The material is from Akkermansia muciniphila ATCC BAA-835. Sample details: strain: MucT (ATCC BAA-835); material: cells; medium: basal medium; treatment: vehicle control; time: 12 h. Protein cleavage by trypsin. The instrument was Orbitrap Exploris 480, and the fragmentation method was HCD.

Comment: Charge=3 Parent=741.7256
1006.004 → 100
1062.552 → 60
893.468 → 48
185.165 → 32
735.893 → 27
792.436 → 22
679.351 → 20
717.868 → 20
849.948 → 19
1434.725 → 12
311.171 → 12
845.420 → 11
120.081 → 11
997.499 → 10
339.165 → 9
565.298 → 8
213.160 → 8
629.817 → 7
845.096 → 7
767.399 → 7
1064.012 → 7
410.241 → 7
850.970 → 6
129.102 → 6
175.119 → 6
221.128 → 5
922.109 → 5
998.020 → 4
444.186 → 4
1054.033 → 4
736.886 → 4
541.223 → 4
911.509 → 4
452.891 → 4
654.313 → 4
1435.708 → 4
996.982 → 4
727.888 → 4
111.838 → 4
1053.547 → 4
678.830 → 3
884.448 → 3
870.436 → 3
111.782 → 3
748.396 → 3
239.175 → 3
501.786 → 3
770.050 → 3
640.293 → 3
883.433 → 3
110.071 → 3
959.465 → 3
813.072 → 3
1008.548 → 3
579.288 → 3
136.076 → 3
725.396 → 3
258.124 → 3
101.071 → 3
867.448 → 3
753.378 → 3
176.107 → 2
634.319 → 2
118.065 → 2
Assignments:
175.119,y1
565.298,y10++
629.817,y11++
679.351,y12++
735.893,y13++
792.436,y14++
849.948,y15++
893.468,y16++
1006.004,y19++
1062.552,y20++
213.160,b2
640.293,b7
753.378,b8
1053.547,y20-H2O++
1054.033,y20-NH3++
185.165,a2
339.165,int(LN[Ammonia-loss]GA)
110.071,immonium H
120.081,immonium F
Peptide call: VLN[Ammonia-loss]GASDLLVEAFGEIGRHSR
Confidence in the match: 0.70
Measured neutral mass: 2222.155 Da